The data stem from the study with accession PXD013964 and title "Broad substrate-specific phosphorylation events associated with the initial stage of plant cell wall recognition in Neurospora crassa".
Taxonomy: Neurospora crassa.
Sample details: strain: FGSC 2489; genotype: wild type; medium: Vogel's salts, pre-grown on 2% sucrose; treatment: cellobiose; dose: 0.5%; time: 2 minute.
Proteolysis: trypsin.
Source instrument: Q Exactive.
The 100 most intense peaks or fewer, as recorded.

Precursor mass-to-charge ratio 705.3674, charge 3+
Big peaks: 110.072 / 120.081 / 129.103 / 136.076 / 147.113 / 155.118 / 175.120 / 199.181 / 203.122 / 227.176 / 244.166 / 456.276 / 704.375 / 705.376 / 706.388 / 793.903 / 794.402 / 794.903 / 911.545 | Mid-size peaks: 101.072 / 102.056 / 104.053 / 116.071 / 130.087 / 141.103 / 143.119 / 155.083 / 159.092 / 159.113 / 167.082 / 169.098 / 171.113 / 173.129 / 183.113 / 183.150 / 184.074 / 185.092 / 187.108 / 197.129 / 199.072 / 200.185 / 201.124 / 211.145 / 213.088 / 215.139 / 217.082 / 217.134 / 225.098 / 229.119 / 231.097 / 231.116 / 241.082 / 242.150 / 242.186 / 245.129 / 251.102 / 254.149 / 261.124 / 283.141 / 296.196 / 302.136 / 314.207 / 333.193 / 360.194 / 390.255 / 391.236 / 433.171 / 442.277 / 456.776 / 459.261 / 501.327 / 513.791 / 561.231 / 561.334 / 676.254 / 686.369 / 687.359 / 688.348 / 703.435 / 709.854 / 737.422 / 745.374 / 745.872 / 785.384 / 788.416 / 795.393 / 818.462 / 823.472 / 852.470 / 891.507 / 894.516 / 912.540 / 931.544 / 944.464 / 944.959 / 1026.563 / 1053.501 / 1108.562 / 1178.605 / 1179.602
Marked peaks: y1 = 175.120; y4 = 501.327; y8 = 911.545; y8^2+ = 456.276; y9 = 1026.563; y9^2+ = 513.791; y12^2+ = 709.854; y13^2+ = 745.374; y14^2+ = 793.903; y17^2+ = 944.464; b2 = 227.176; b3 = 314.207; y7-17 = 823.472; y8-17 = 894.516; y14-17^2+ = 785.384; b3-18 = 296.196; a2 = 199.181; PAN internal = 283.141; SVD internal = 302.136; PANYD internal = 561.231; Imm-E = 102.056; Imm-Y = 136.076; a2 isotope = 200.185; y8^2+ isotope = 456.776; y13^2+ isotope = 745.872; y14^2+ isotope = 794.402; y14^2+ 2nd isotope = 794.903; y17^2+ isotope = 944.959
Best candidate: LLSVDPANYDDAPLEGIRR [99%]
Chemical formula: C92H148N26O31
Error: -0.0 ppm
Explained intensity: 40%
Backbone bonds with an ion: 9 of 18
Protein's organism: Neurospora crassa